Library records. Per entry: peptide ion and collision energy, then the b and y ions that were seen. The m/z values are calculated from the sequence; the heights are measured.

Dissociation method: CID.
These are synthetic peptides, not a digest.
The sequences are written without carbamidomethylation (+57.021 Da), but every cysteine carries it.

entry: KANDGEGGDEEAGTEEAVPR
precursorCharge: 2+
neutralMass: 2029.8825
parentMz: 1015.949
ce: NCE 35
mz: [314.182,371.240,429.209,442.277,486.231,487.197,571.320,587.236,594.281,615.273,666.271,672.295,680.305,700.362,708.815,729.316,773.337,795.314,801.410,830.832,844.343,858.432,859.361,880.366,916.382,929.469,951.901,973.386,1058.511,1102.428,1173.465,1187.554,1230.487,1302.581,1331.535,1359.602,1416.624,1460.577,1545.666,1589.620,1602.688,1660.657,1717.715,1759.725,1831.758,1856.778,1902.795]
ab: [2,5,39,14,1,1,17,2,1,12,1,3,1,8,1,3,1,2,7,1,42,39,13,1,3,39,9,9,22,15,12,60,3,10,4,14,55,6,5,7,100,6,6,19,3,1,3]
label: ["b3","y3","b4","y4","b5","b10^2","y5","b12^2","y11^2","b6","b14^2","b7","y13^2","y6","y14^2","b8","y15^2","b16^2","y7","b17^2","b9","y8","y17^2","b18^2","y18^2","y9","y19^2","b10","y10","b11","b12","y11","b13","y12","b14","y13","y14","b15","y15","b16","y16","b17","y17","b18","y18","b19","y19"]

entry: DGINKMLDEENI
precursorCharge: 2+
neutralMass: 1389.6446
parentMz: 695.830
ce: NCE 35
mz: [246.145,286.140,330.163,375.187,400.183,444.218,496.242,504.230,508.740,528.278,553.263,573.261,619.257,630.282,638.316,659.318,732.341,772.402,863.382,887.429,991.477,1016.472,1105.519,1145.514,1218.604,1259.557,1275.625]
ab: [12,9,1,12,8,3,2,15,5,15,2,25,48,90,28,31,20,100,18,44,9,50,22,54,1,10,1]
label: ["y2","b3","b6^2","y3","b4","b8^2","y8^2","y4","b9^2","b5","y9^2","b10^2","y5","b11^2","y11^2","b6","y6","b7","y7","b8","y8","b9","y9","b10","y10","b11","y11"]

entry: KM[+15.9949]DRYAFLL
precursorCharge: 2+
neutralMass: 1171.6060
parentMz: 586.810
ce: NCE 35
mz: [245.186,274.136,276.138,391.165,391.187,392.254,449.245,463.292,464.721,521.263,522.763,547.266,626.355,710.329,781.366,782.456,897.483,928.435,1041.519,1044.518]
ab: [7,1,1,3,3,2,1,2,22,100,1,5,1,1,7,7,4,11,3,10]
label: ["y2","b4^2","b2","b3","b6^2","y3","y7^2","y4","b7^2","b8^2","y8^2","b4","y5","b5","b6","y6","y7","b7","b8","y8"]